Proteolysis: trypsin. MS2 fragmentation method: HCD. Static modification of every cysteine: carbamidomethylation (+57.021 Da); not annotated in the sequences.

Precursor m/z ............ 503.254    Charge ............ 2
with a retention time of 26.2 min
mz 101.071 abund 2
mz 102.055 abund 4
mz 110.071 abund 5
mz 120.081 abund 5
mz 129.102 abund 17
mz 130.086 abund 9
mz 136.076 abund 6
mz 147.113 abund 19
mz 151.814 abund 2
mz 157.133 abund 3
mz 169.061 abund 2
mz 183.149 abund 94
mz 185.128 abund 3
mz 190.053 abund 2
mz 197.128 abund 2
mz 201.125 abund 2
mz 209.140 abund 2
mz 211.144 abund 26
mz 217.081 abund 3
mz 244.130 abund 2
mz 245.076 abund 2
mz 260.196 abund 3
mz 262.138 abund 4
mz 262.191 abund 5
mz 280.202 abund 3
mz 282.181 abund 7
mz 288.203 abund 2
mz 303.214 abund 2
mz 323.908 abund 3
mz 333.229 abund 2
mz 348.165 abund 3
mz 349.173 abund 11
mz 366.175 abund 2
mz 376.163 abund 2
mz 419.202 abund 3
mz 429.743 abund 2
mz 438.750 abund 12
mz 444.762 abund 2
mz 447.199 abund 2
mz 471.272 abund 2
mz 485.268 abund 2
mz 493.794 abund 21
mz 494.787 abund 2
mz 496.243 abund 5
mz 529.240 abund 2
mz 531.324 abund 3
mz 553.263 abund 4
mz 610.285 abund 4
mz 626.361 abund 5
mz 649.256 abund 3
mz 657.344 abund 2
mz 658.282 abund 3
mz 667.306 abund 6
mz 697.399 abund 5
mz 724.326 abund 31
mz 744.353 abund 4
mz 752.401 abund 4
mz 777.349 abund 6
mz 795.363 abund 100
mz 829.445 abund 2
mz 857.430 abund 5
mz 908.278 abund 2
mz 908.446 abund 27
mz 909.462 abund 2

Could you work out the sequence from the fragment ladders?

Given a precursor m/z of 503.254 and a charge of 2+, the neutral mass equals 1004.493 Da.

Stepping through the y ions from the C-terminus, beginning from water plus a proton (19.018):
y1 147.113: +128.095 = K
y2 262.138: +115.025 = D
y3 349.173: +87.035 = S
y4 496.243: +147.070 = F
y5 553.263: +57.020 = G
y6 610.285: +57.022 = G
y7 667.306: +57.021 = G
y8 724.326: +57.020 = G
y9 795.363: +71.037 = A
y10 908.446: +113.083 = L/I
Going from the last y ion to the whole peptide (MH+): 97.05 = P

Series: b; read from: N-terminus; start: a proton (1.007):
b2 211.144: +210.137 = tentatively L/I + P, order unknown
b3 282.181: +71.037 = A
b? 657.344: +375.163 = a gap that this step does not resolve
Taking water and the last b ion from MH+ leaves 330.15 = a gap that this step does not resolve

Matched to PIAGGGGFSDK, 1004.493 Da calc. The steps do not tell L from I, so the letters chosen there are not shown by the ladders.

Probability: 99%
Matched peaks:
F immonium 120.08
y1-18 129.10
y1-17 130.09
y1 147.11
int(IA-28) 157.13
a2 183.15
int(IA) 185.13
b2 211.14
y2-18 244.13
y2 262.14
b3 282.18
y3 349.17
y4 496.24
y5 553.26
y6 610.29
b8 657.34
y7 667.31
y8 724.33
y9-18 777.35
y9 795.36
y10 908.45